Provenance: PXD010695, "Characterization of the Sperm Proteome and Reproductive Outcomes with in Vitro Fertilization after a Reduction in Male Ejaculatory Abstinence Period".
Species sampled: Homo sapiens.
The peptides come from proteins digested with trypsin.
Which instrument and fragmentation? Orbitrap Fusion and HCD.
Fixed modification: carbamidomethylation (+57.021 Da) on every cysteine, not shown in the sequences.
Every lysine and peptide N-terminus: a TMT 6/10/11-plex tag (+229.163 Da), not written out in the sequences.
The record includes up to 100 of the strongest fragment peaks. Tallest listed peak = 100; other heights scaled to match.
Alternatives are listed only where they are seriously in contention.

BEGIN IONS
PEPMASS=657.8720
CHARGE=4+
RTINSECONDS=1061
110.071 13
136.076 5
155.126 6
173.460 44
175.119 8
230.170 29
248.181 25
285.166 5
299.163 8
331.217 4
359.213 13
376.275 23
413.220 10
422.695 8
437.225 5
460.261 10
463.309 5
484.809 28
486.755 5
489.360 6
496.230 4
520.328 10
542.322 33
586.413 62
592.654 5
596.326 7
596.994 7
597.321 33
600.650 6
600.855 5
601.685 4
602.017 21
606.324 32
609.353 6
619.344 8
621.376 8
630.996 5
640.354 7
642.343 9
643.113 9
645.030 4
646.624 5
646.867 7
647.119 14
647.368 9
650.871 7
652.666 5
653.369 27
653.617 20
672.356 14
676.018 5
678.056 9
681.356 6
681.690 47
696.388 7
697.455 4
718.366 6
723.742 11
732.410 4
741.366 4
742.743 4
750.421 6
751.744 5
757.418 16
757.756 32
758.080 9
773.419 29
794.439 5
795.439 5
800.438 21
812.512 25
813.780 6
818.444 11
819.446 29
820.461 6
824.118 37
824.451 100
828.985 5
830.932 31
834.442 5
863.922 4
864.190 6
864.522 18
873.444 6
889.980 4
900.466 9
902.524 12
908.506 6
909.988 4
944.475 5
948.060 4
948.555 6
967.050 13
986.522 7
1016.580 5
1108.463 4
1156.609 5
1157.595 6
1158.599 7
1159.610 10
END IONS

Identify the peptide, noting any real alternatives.
ETHVEFSKEDRPEPIK, 0.99

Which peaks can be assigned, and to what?
110.071	immonium H
230.170	whole tag
299.163	b3++
331.217	a1
359.213	b1
376.275	y1
413.220	b5++
460.261	b2
484.809	y6++
486.755	b6++
489.360	y2
542.322	y7++
586.413	y3
597.321	b3
602.017	y11+++
606.324	b11+++
645.030	y12+++
653.369	precursor-H2O++++
653.617	precursor-NH3++++
678.056	y13+++
681.690	b13+++
696.388	b4
723.742	y14+++
751.744	b15+++
757.418	y15+++
757.756	y15+++ iso1
773.419	b9++
812.512	y5
828.985	y10++
830.932	b10++
900.466	b11-NH3++
902.524	y11++
967.050	y12++
1016.580	y13++
Probable co-eluting peptide: HGQGTYLYAETGSK (3+), giving y2 463.309, y3 520.328, y4 621.376, y5 750.421, b6 873.444, b7 986.522